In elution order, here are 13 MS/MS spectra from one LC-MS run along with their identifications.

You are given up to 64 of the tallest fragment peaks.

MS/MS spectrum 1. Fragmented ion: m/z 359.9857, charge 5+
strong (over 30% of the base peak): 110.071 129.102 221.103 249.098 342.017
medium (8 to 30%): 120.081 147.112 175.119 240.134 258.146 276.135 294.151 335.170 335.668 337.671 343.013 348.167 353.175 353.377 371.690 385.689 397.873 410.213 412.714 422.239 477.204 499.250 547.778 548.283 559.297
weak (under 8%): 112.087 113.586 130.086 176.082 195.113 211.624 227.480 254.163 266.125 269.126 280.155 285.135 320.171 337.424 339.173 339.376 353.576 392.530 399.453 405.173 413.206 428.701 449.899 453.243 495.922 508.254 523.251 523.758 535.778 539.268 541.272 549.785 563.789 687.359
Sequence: NPVERPGNVHHHFQK [0.90]
Formula: C79H118N28O21
Order not shown by the fragments: N1-V3, E4-G7, N8-H11, F13-Q14
Assigned peaks:
mz,ion
110.071,imm. H
129.102,y1-18
120.081,imm. F
258.146,y2-17
147.112,y1
422.239,y3
559.297,y4
269.126,int PGN
130.086,y1-17
413.206,b11^3+
495.922,y12^3+
211.624,y3^2+
523.758,y8^2+
280.155,y4^2+
112.087,imm. R-17

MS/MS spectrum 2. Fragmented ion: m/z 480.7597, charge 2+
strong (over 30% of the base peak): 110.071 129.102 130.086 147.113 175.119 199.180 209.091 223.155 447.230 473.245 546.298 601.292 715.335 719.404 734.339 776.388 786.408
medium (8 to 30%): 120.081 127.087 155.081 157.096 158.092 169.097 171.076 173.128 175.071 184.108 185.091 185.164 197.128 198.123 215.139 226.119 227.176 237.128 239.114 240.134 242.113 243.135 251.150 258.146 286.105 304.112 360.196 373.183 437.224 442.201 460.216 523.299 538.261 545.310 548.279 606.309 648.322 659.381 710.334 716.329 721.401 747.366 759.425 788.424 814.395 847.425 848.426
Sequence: IIGESATNR [0.95]
Formula: C39H69N13O15
Source protein: Flavin-containing monooxygenase 5 (FMO5, A6QLN7)
Species: Bos taurus
Order not shown by the fragments: G3-E4, S5-N8
Assigned peaks:
mz,ion
734.339,y7
199.180,a2
175.119,y1
786.408,b8
716.329,y7-18
847.425,y8
548.279,y5
373.183,y3-17
227.176,b2
158.092,y1-17
Apparently also in the isolation window: SSELVSANR [z=2] - b2 175.071, b3 304.112, y3 360.196, y4 447.230, y5 546.298, y6 659.381, y7 788.424

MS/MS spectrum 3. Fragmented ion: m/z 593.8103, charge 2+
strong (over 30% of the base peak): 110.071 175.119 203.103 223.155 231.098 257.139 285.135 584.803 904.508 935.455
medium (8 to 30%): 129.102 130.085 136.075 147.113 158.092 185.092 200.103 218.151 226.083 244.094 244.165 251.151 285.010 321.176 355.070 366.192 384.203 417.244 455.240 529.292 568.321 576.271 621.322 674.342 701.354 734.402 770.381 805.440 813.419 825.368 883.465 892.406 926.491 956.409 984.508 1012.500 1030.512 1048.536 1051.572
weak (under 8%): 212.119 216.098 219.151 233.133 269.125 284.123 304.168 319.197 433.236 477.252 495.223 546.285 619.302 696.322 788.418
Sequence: ENLRQEIER [0.99]
Formula: C48H83N17O18
Source protein: Desmoplakin (DSP, E1BKT9)
Species: Bos taurus
Order not shown by the fragments: L3-R4
Assigned peaks:
mz,ion
175.119,y1
257.139,b4^2+
584.803,prec-18^2+
529.292,y8^2+
770.381,b6
1012.500,b8
674.342,y5
926.491,y7-17
321.176,b5^2+
813.419,y6-17
244.094,b2
984.508,a8
417.244,y3
883.465,b7
226.083,b2-18
158.092,y1-17
546.285,y4
216.098,a2
433.236,b7-18^2+

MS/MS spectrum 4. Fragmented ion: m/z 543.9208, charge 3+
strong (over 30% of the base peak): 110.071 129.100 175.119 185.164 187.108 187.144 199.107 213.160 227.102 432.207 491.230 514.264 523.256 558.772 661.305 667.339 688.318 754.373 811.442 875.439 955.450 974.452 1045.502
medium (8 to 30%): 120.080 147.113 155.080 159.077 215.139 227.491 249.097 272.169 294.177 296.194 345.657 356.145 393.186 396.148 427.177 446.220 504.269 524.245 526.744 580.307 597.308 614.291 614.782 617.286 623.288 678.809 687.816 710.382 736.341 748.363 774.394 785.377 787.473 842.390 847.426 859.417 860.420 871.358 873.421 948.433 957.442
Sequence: ASPEEAPGHSYESLR [0.99]
Formula: C69H104N20O26
Source protein: Delta(3,5)-Delta(2,4)-dienoyl-CoA isomerase, mitochondrial (ECH1, A0A3Q1LZE5)
Species: Bos taurus
Order not shown by the fragments: A1-S2, P7-G8, E12-L14
Assigned peaks:
mz,ion
523.256,y9^2+
754.373,y6
110.071,imm. H
1045.502,y9
491.230,y13^3+
175.119,y1
667.339,y5
558.772,y10^2+
688.318,y12^2+ iso1
678.809,y12-18^2+
446.220,y7^2+
687.816,y12^2+
159.077,b2
356.145,int PEE
614.291,y11-18^2+
873.421,y7-18
736.341,y13^2+
504.269,y4
623.288,y11^2+
614.782,y11-17^2+

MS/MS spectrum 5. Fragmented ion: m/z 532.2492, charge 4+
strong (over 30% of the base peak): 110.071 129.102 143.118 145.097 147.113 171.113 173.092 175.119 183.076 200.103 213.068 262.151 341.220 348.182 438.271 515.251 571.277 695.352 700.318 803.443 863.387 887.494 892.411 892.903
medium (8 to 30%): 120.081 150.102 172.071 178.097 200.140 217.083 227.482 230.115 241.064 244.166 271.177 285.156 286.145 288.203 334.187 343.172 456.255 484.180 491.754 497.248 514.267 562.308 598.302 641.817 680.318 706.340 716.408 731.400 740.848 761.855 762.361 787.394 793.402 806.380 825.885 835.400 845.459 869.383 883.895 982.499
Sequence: TAGIDEQENWHEGKENIR [0.99]
Formula: C89H136N28O33
Source protein: Cytosol aminopeptidase (LAP3, P00727)
Species: Bos taurus
Order not shown by the fragments: T1-A2, D5-Q7, N9-W10, G13-N16
Assigned peaks:
mz,ion
175.119,y1
145.097,a2
173.092,b2
892.411,y14^2+
110.071,imm. H
845.459,y7
514.267,y4-17
982.499,y8
706.340,y11^2+
716.408,y6
288.203,y2
271.177,y2-17
230.115,b3
762.361,y12-17^2+ iso1
641.817,y10^2+
491.754,y8^2+
761.855,y12-17^2+
825.885,y13-18^2+
883.895,y14-17^2+

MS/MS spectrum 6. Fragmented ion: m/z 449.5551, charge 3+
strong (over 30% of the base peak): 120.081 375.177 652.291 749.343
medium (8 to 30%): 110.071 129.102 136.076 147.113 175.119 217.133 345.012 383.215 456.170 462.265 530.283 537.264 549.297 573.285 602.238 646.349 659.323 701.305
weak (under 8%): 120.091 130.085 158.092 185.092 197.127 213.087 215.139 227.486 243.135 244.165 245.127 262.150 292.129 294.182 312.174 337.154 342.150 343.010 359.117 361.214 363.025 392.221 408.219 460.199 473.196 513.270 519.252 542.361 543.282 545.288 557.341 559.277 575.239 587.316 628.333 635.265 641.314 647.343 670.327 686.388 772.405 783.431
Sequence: FGHMEVPSTVSR [0.99]
Formula: C58H91N17O18S
Source protein: Lactoperoxidase (LPO, P80025)
Species: Bos taurus
Order not shown by the fragments: F1-H3
Assigned peaks:
mz,ion
120.081,imm. F
175.119,y1
549.297,y5
602.238,b5
110.071,imm. H
646.349,y6
701.305,b6
462.265,y4
262.150,y2
158.092,y1-17
342.150,b3
245.127,y2-17
361.214,y3
628.333,y6-18
473.196,b4

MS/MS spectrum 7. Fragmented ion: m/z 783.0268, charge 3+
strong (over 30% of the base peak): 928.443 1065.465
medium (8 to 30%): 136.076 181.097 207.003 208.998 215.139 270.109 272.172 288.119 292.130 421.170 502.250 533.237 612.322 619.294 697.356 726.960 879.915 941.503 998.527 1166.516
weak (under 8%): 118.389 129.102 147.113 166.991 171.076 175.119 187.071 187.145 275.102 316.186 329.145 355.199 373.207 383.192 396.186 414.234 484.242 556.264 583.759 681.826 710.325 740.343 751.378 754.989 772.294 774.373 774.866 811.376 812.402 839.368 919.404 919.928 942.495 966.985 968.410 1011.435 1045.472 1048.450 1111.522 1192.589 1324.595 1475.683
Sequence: YQEAPPSVANSTGPHAASC[+57.0215]FGAK [0.90]
Formula: C101H151N29O34S
Source protein: Catenin delta 1 (CTNND1, A0ABI0NUK1)
Species: Bos taurus
Order not shown by the fragments: Y1-Q2, P6-V8, A9-G13, P14-H15, A17-G21
Assigned peaks:
mz,ion
1065.465,b21^2+
928.443,y19^2+
292.130,b2
136.076,imm. Y
421.170,b3
879.915,y18^2+
129.102,y1-18
919.928,y19-17^2+
275.102,b2-17
811.376,y8
1045.472,y10
147.113,y1
355.199,int PSVA
740.343,y7
329.145,int QEA
1475.683,y15
Apparently also in the isolation window: ADTLTPEEC[+57.0215]QQFK [z=2] - b2 187.071, b3 288.119, b5 502.250, y5 710.325, y6 839.368, y7 968.410, y9 1166.516

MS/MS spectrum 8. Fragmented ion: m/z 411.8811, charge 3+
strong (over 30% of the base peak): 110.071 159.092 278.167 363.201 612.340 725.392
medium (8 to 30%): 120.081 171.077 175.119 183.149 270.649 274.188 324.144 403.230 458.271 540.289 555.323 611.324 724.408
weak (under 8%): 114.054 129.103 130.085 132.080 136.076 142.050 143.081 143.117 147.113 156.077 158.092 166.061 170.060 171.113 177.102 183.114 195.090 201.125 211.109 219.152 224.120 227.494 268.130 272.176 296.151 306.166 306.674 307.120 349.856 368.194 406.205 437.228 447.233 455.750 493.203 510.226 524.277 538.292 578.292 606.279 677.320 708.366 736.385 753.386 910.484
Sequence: WHWLAHEVR [0.99]
Formula: C59H80N18O12
Order not shown by the fragments: none
Assigned peaks:
mz,ion
110.071,imm. H
159.092,imm. W
175.119,y1
403.230,y3
611.324,y5
274.188,y2
724.408,y6
324.144,b2
540.289,y4
270.649,y4^2+
296.151,a2
910.484,y7
447.233,y7-17^2+
349.856,y8^3+
406.205,prec-17^3+
306.166,y5^2+
158.092,y1-17
437.228,int HWL
455.750,y7^2+
510.226,b3
524.277,y8^2+

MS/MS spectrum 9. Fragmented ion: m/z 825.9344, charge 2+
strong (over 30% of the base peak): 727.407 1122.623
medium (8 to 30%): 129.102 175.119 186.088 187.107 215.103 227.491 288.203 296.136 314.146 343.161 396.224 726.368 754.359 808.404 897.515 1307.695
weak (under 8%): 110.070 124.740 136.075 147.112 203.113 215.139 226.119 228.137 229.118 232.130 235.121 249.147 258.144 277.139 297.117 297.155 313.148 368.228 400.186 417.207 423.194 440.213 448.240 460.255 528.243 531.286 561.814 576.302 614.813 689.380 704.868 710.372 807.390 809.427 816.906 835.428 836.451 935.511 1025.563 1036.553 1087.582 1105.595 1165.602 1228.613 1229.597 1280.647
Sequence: LEKDETVFLQATEK [0.90]
Formula: C73H119N17O26
Source protein: Complement C1q subcomponent subunit B (C1QB, Q2KIV9)
Species: Bos taurus
Order not shown by the fragments: L1-E2, A11-E13
Assigned peaks:
mz,ion
129.102,y1-18
836.451,y7
1280.647,y11
704.868,y12^2+
1036.553,y9
147.112,y1
689.380,y6
935.511,y8
258.144,y2-18
215.139,a2
448.240,y4
1165.602,y10
576.302,y5
Apparently also in the isolation window: DVQGQPQAVPVAGDLR [z=2] - y1 175.119, b2 215.103, y2 288.203, b3 343.161, b5 528.243, y5 531.286, y7 727.407, y9 897.515, y11 1122.623, y13 1307.695

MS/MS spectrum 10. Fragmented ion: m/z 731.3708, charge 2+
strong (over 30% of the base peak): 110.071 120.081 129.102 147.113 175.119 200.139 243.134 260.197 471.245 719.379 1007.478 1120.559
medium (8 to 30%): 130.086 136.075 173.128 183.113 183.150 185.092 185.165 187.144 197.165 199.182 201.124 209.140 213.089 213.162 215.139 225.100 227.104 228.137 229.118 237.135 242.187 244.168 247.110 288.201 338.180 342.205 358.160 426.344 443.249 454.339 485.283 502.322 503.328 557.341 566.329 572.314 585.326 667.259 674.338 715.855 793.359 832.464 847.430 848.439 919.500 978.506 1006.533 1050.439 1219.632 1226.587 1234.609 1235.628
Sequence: NLNNSSLFSPVNR [0.99]
Formula: C62H100N20O21
Source protein: Nuclear pore complex protein Nup98-Nup96 (NUP98, E1BCV4)
Species: Bos taurus
Order not shown by the fragments: N1-L2, P10-N12
Assigned peaks:
mz,ion
120.081,imm. F
175.119,y1
1120.559,y10
200.139,a2
719.379,y6
1234.609,y11
919.500,y8
572.314,y5
485.283,y4
1006.533,y9
228.137,b2
832.464,y7

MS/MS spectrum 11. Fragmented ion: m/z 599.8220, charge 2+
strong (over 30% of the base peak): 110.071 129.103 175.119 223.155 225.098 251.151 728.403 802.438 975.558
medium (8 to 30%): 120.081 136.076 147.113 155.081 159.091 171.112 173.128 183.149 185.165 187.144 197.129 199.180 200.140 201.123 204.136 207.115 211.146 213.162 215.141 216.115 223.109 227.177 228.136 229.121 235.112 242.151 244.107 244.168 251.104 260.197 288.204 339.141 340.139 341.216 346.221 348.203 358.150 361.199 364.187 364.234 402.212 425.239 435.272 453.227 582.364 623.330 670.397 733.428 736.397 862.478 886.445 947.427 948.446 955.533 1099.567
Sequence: GWNLPGTVAQR [0.90]
Formula: C53H83N17O15
Source protein: N-acetylated-alpha-linked acidic dipeptidase 2 (NAALAD2, A0AAA9TAD7)
Species: Bos taurus
Order not shown by the fragments: G1-W2, P5-Q10
Assigned peaks:
mz,ion
728.403,y7
175.119,y1
244.107,b2
453.227,b4-18
358.150,b3
159.091,imm. W
955.533,y9
340.139,b3-18
216.115,a2

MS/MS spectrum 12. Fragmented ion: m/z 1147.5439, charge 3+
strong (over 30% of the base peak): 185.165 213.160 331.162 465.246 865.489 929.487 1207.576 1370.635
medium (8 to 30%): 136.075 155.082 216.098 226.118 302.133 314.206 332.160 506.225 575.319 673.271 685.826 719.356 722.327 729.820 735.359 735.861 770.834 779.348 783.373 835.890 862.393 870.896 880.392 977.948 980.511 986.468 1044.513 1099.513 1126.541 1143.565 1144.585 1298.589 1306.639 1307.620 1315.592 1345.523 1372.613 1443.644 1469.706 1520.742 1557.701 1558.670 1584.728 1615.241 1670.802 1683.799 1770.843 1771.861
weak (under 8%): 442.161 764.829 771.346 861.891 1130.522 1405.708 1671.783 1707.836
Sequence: VITNFNSAHDTDQNLSVDVYYDPLGRPM[+15.9949]DK [0.99]
Formula: C149H226N40O52S
Source protein: Protein-glutamine gamma-glutamyltransferase E (TGM3, A6QP57)
Species: Bos taurus
Order not shown by the fragments: V1-I2, N4-F5, N6-D10, T11-D12, P23-L24, G25-R26, P27-K30
Assigned peaks:
mz,ion
929.487,y8
185.165,a2
865.489,y8-64
465.246,y8^2+
1370.635,y11
1207.576,y10
213.160,b2
1044.513,y9
1584.728,y13
719.356,y6
1306.639,y11-64
779.348,b14^2+
1557.701,b14
870.896,b16-17^2+
980.511,y9-64
506.225,y4
216.098,int TN
1469.706,y12
770.834,b14-17^2+
1520.742,y13-64
835.890,b15^2+
1771.861,y15 iso1
1315.592,b12
1443.644,b13
722.327,b13^2+
1770.843,y15
685.826,y11^2+
314.206,b3
735.861,y12^2+ iso1
977.948,b18-17^2+
986.468,b18^2+
136.075,imm. Y
1099.513,b10
575.319,b5
302.133,int SVD
735.359,y12^2+
1683.799,y14
1405.708,y12-64
442.161,int YYD

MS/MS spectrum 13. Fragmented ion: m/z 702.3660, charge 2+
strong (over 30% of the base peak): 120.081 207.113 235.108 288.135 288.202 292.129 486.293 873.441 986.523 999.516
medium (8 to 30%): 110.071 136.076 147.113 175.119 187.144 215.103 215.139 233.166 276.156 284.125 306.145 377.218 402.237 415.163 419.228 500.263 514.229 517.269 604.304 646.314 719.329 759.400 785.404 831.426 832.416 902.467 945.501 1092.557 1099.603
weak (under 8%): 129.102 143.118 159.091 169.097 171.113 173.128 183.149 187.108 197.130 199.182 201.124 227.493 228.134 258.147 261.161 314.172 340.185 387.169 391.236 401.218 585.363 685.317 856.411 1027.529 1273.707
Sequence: SFGLPADMVPLEK [0.99]
Formula: C64H102N14O19S
Source protein: Laminin subunit alpha-3 (LAMA3, A0AAA9RWY8)
Species: Bos taurus
Order not shown by the fragments: S1-F2, D7-M8, P10-L11
Assigned peaks:
mz,ion
292.129,b3
486.293,y4
207.113,a2
999.516,y9
235.108,b2
120.081,imm. F
415.163,int PADM
284.125,int PAD
500.263,y9^2+
831.426,y7
902.467,y8
147.113,y1
276.156,y2
129.102,y1-18
340.185,int PLE
258.147,y2-18
585.363,y5

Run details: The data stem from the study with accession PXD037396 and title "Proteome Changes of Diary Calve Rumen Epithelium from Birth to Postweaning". In terms of species, the sample is from Bos taurus. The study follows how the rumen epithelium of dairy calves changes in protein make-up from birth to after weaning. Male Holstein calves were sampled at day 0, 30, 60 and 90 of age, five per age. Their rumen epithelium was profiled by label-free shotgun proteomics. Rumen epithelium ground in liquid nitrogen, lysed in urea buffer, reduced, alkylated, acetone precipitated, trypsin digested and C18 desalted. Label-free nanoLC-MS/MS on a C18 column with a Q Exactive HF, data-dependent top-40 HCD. Experimental condition: strain: Holstein; material: rumen epithelium. enzyme=trypsin. Instrument used: Q Exactive HF. Fragmentation used: HCD.